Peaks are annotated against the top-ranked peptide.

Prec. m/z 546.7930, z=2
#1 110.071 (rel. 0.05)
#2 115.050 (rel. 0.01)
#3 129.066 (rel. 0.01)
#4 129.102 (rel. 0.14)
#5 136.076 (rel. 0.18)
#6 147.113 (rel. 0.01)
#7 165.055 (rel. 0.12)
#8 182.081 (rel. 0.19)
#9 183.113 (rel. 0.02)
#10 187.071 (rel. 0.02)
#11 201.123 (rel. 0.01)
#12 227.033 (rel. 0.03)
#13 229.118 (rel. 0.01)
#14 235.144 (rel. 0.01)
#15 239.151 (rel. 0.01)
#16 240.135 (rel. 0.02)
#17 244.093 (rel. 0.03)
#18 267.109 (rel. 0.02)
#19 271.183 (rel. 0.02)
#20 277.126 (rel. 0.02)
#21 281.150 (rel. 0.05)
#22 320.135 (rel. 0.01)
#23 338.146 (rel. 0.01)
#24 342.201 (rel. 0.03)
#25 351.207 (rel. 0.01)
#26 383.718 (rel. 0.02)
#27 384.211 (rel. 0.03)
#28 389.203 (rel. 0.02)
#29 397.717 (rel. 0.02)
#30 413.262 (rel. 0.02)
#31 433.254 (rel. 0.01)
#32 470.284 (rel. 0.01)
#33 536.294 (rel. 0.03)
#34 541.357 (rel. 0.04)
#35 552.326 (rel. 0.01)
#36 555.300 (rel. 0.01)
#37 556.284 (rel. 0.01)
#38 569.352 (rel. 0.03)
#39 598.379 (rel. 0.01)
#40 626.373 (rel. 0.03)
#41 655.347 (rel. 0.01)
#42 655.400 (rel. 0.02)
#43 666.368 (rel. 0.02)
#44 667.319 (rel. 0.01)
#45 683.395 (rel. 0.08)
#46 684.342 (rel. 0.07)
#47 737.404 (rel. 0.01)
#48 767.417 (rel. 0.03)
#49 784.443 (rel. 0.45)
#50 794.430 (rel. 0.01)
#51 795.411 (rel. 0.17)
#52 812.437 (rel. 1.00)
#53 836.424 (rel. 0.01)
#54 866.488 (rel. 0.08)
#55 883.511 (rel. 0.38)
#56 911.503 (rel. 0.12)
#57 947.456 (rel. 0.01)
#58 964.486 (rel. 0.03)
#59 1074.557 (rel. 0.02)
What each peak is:
182.081  y1+
281.150  y2+
836.424  y8+
964.486  y9+
413.262  b3+
470.284  b4+
569.352  b5+
626.373  b6+
683.395  b7+
342.201  b7++
812.437  b8+
911.503  b9+
947.456  y9-NH3+
239.151  b2-H2O+
240.135  b2-NH3+
552.326  b5-NH3+
666.368  b7-NH3+
794.430  b8-H2O+
795.411  b8-NH3+
397.717  b8-H2O++
541.357  a5+
598.379  a6+
655.400  a7+
784.443  a8+
883.511  a9+
115.050  int(GG)
187.071  int(GE)
201.123  int(EV-CO)
229.118  int(EV)
244.093  int(GGE)
136.076  immonium Y
Top candidate: KQRGVGGEVY - 0.99
Precursor mass error: -0.8 ppm
Matched intensity: 78%
Bond coverage: 9 of 9
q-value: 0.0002
Neutral mass: 1091.571 Da
Order taken from the database: none

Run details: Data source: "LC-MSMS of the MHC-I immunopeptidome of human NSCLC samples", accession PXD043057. Sample source (organism): Homo sapiens. Sample conditions: material: lung tumor tissue; clinical group: non-small cell lung carcinoma; extract: MHC class I immunoprecipitation (W6/32), eluted peptides. Take into account that no protease digestion was applied to these peptides. Instrument = orbitrap.